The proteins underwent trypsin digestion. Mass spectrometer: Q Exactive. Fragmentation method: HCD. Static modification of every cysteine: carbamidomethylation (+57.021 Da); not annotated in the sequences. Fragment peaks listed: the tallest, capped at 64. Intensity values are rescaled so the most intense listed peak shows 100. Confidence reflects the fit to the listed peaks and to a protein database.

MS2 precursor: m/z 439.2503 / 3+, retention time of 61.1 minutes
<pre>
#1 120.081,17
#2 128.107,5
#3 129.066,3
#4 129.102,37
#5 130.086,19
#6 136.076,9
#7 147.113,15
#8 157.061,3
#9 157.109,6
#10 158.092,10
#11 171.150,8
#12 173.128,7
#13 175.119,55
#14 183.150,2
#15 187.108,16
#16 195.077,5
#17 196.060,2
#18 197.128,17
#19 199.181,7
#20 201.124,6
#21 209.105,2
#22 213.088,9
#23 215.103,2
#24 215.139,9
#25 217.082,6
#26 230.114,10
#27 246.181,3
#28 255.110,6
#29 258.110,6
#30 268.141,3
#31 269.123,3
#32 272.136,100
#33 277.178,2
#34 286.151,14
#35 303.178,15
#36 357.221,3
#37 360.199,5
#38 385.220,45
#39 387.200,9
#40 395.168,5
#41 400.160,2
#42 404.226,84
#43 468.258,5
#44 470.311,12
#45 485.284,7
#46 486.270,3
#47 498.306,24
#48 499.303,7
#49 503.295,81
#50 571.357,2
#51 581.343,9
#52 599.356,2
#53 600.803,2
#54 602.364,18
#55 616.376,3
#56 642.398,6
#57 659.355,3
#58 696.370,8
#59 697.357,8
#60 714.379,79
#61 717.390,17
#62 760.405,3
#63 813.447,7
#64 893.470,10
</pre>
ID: RN[Deamidated]LLTDVVTQR - fairly confident
Molecular formula: C55H98N18O19; Monoisotopic mass: 1314.7256 Da; Intensity explained: 76%; Stretches of unproven order: R1-N2
Assignments: {"175.12": "y1 +R", "303.18": "y2 +Q", "404.23": "y3 +T", "503.30": "y4 +V", "602.36": "y5 +V", "717.39": "y6 +D", "272.14": "b2 +RN[Deamidated]", "385.22": "b3 +L", "498.31": "b4 +L", "599.36": "b5 +T", "714.38": "b6 +D", "813.45": "b7 +V", "157.11": "y1-H2O", "158.09": "y1-NH3", "286.15": "y2-NH3", "387.20": "y3-NH3", "485.28": "y4-H2O", "486.27": "y4-NH3", "255.11": "b2-NH3", "581.34": "b5-H2O", "696.37": "b6-H2O", "697.36": "b6-NH3", "470.31": "a4", "571.36": "a5", "173.13": "VT-CO internal", "187.11": "DV-CO internal", "197.13": "LT-H2O internal", "201.12": "VT internal", "215.10": "DV internal", "215.14": "LT internal", "217.08": "TD internal", "230.11": "TQ internal"}